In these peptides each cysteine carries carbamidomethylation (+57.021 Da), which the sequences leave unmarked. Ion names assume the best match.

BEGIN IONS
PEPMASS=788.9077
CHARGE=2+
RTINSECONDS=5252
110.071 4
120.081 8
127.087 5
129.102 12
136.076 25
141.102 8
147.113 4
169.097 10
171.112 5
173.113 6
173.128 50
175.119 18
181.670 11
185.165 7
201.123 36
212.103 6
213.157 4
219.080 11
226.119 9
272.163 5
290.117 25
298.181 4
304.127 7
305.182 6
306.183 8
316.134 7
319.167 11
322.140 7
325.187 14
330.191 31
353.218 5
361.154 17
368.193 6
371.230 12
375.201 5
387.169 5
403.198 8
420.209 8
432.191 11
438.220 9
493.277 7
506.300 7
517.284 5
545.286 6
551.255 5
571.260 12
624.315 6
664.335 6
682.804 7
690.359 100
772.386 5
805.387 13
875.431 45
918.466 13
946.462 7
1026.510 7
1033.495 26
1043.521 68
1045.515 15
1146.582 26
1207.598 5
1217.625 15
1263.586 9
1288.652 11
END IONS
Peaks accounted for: [(129.102, "y1-H2O"), (136.076, "imm(Y)"), (147.113, "y1"), (173.128, "a2"), (201.123, "b2"), (305.182, "y3"), (325.187, "PNL internal"), (353.218, "b4-H2O"), (371.230, "b4"), (420.209, "y4"), (438.220, "y8 2+"), (493.277, "PAPNL internal"), (551.255, "y5"), (624.315, "PAPNLM internal"), (664.335, "y6"), (875.431, "y8"), (946.462, "y9"), (1043.521, "y10")]
Candidate: TVIGYPAPNLMDTGK (99%)
Mods: none | Molecular formula: C70H113N17O22S | Bonds covered: 10 of 14 | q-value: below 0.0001 | From protein: Transketolase (tkt, P9WG25) | Protein positions: 267-281 | Species: Mycobacterium tuberculosis
Another precursor seems to contribute: AAM(ox)AALDIDPAFAER (2+, m/z 789.39): y1 175.119, b3 290.117, b4 361.154, y3 375.201, b5 432.191, y6 690.359, y7 805.387, y8 918.466, y9 1033.495, y10 1146.582, y11 1217.625, y12 1288.652

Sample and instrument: In terms of species, the sample is from Mycobacterium tuberculosis H37Rv. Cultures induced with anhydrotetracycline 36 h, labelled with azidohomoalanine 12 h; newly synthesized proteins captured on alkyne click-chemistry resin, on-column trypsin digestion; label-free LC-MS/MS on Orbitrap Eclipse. Protease for the digest: trypsin. Spectra were acquired on Orbitrap Eclipse.